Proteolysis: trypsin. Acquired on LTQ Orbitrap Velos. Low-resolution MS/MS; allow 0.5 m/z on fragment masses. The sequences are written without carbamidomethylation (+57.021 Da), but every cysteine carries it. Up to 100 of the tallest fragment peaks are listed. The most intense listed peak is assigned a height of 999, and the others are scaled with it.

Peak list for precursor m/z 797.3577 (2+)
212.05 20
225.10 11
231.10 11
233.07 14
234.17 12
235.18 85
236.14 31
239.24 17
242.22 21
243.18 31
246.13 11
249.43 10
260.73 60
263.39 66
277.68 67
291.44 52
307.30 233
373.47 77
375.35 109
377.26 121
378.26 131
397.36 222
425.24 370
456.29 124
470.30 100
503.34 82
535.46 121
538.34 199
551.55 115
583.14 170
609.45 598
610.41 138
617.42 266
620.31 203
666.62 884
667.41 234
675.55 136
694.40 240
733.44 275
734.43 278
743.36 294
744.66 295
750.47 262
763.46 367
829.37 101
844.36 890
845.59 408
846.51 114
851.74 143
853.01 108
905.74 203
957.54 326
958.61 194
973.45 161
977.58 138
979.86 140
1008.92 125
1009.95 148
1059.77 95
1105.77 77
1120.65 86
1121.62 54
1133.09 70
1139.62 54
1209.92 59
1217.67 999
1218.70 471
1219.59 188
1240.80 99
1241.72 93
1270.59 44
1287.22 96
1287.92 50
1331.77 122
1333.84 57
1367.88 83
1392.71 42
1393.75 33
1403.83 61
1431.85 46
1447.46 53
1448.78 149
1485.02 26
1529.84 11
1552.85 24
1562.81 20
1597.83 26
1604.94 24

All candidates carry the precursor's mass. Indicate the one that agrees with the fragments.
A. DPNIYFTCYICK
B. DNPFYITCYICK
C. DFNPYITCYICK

C

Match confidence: 99%
Interpreted peaks: [(307.30, "y2"), (583.14, "y4"), (743.36, "y5"), (844.36, "y6"), (957.54, "y7"), (1120.65, "y8"), (1217.67, "y9"), (609.45, "y9^2"), (1331.77, "y10"), (666.62, "y10^2"), (263.39, "b2"), (377.26, "b3"), (750.47, "b6"), (1447.46, "b11"), (456.29, "b4-H2O"), (620.31, "b5-NH3"), (733.44, "b6-NH3"), (1270.59, "b10-NH3"), (235.18, "a2"), (958.61, "y7+i"), (1121.62, "y8+i"), (1218.70, "y9+i")]